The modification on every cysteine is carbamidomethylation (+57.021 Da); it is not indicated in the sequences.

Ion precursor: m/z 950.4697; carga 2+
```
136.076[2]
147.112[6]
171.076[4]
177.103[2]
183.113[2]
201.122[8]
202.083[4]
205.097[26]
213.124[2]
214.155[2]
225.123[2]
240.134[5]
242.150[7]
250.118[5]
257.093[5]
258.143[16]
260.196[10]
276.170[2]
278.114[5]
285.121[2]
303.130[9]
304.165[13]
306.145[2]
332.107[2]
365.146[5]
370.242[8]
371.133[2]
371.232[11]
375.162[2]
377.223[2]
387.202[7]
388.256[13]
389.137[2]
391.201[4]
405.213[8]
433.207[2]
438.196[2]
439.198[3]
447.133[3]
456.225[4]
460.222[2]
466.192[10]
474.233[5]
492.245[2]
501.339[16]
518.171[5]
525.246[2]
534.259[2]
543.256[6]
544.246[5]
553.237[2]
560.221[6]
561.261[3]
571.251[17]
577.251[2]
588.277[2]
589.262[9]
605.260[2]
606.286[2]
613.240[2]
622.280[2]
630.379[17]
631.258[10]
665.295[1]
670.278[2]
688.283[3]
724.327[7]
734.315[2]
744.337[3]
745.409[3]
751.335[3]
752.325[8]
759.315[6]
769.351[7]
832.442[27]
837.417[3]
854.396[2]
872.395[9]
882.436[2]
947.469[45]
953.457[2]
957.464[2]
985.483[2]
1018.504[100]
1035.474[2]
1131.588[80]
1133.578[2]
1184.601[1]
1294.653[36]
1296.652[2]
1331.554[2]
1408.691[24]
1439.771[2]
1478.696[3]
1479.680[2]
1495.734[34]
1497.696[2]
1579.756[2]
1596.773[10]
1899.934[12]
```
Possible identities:
1. FGVTSNYLADSDELQIK (prob. 99%)
PTMs: none | Elemental formula: C84H130N20O30 | Error: -0.7 ppm | Cleavages seen: 15 of 16
Peak labels:
immonium Y 136.076
y1+ 147.112
a2+ 177.103
int. VT-H2O 183.113
int. VT 201.122
int. SN 202.083
b2+ 205.097
int. LQ-CO 214.155
int. GVT-H2O 240.134
int. LQ 242.150
int. NY-CO 250.118
int. GVT 258.143
y2+ 260.196
a3+ 276.170
int. NY 278.114
int. TSN-H2O 285.121
int. TSN 303.130
b3+ 304.165
int. SDE 332.107
int. SNY 365.146
y3-H2O+ 370.242
y3-NH3+ 371.232
b4-H2O+ 387.202
y3+ 388.256
b4+ 405.213
int. DSDE 447.133
int. TSNY 466.192
y8++ 474.233
b5+ 492.245
y4+ 501.339
b6-H2O+ 588.277
b6-NH3+ 589.262
b6+ 606.286
y5+ 630.379
y6+ 745.409
b7-H2O+ 751.335
b7-NH3+ 752.325
b7+ 769.351
y7+ 832.442
b8+ 882.436
y8+ 947.469
y9+ 1018.504
y10+ 1131.588
y11+ 1294.653
y12+ 1408.691
y13-NH3+ 1478.696
y13+ 1495.734
y14-NH3+ 1579.756
y14+ 1596.773
precursor+ 1899.934

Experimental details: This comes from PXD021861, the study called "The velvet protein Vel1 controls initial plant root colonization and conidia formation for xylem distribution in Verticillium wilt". Species: Verticillium dahliae JR2. The proteins were cleaved with trypsin. Instrument of acquisition: Q Exactive HF. The peak lists were processed by MaxQuant, which moves fragments of known charge to their 1+ m/z.